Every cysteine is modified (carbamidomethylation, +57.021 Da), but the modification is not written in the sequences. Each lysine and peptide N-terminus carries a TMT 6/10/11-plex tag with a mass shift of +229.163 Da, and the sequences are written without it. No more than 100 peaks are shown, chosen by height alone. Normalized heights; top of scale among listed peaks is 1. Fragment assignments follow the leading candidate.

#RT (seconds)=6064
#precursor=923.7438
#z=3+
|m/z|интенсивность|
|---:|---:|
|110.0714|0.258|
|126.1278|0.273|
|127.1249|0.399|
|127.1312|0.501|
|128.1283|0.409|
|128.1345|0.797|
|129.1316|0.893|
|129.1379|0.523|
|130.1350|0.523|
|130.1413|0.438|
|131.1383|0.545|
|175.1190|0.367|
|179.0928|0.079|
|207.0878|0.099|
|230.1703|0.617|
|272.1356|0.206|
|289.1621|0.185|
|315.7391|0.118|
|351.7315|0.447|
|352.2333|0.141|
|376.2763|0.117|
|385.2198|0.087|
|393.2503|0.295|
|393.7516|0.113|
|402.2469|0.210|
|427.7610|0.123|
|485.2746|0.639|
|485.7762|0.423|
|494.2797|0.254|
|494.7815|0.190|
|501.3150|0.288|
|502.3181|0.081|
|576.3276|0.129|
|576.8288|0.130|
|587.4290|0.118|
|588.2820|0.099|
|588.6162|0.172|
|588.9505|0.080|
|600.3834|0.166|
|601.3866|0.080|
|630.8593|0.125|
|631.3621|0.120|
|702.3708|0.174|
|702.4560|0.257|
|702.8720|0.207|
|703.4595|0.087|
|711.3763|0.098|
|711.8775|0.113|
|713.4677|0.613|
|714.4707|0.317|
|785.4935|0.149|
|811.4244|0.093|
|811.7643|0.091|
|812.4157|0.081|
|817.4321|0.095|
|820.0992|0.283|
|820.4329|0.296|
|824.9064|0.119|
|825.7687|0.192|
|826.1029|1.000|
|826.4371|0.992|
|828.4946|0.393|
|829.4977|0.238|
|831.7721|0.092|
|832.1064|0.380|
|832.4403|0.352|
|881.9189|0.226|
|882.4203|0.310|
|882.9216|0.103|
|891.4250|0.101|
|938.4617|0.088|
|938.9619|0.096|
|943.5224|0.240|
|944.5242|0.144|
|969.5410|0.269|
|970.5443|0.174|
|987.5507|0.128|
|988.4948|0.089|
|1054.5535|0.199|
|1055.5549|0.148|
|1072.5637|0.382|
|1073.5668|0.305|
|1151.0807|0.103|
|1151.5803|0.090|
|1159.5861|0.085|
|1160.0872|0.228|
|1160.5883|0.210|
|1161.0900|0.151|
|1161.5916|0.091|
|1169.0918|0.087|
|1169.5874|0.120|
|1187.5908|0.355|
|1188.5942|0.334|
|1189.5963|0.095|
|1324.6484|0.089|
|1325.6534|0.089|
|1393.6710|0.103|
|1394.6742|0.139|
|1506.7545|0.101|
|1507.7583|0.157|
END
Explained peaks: y1 = 175.12; y2 = 289.16; y3 = 402.25; y4 = 501.32; y5 = 600.38; y6 = 713.47; y7 = 828.49; y8 = 943.52; y9 = 1072.56; y10 = 1187.59; y11 = 1324.65; b1 = 587.43; b2 = 702.46; b2^2 = 351.73; y2-NH3 = 272.14; y3-NH3 = 385.22; y9-H2O = 1054.55; y12-H3PO4 = 1393.67; y13-H3PO4 = 1506.75; b3-H3PO4 = 785.49; b3-H3PO4^2 = 393.25; immonium H = 110.07; intact tag = 230.17; tag reporter = 126.13; tag reporter = 127.12; tag reporter = 127.13; tag reporter = 128.13; tag reporter = 128.13; tag reporter = 129.13; tag reporter = 129.14; tag reporter = 130.14; tag reporter = 130.14; tag reporter = 131.14; b2^2 M+1 = 352.23; b3-H3PO4^2 M+1 = 393.75; y4 M+1 = 502.32; y5 M+1 = 601.39; b2 M+1 = 703.46; y6 M+1 = 714.47; y7 M+1 = 829.50; y8 M+1 = 944.52; y9-H2O M+1 = 1055.55; y9 M+1 = 1073.57; y10 M+1 = 1188.59; y10 M+2 = 1189.60; y11 M+1 = 1325.65; y12-H3PO4 M+1 = 1394.67; y13-H3PO4 M+1 = 1507.76
Proposed peptide: KDT(+79.97)S(+79.97)DIS(+79.97)HDEDDLVVINR
Reliability: 0.85
Chemical formula: C101[13C]8H182N27[15N]2O48P3; Calculated monoisotopic mass: 2768.2114 Da; Backbone bonds with an ion: 13 of 17; Protein: t-SNARE coiled-coil homology domain-containing protein (PF3D7_1407200, Q8IM22); Location: 170-187; Protein's organism: Plasmodium falciparum; Order not fixed by the main ion series: T3-S7

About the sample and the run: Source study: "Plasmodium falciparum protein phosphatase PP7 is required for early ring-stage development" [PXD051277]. The sample under study is from Plasmodium falciparum 3D7. The sample: strain: 3D7 DiCre PP7-HA:loxP; material: schizonts (saponin-lysed parasite pellet); medium: RPMI 1640 with Albumax II in human erythrocytes; extract: SMOAC phosphopeptide enrichment, basic reversed-phase fractionation; tmt channels: vehicle (DMSO) vs rapamycin-induced PP7 disruption, 5 each; fraction: fraction 4. The digest was prepared with trypsin. MS instrument: Orbitrap Eclipse | fragmentation: HCD.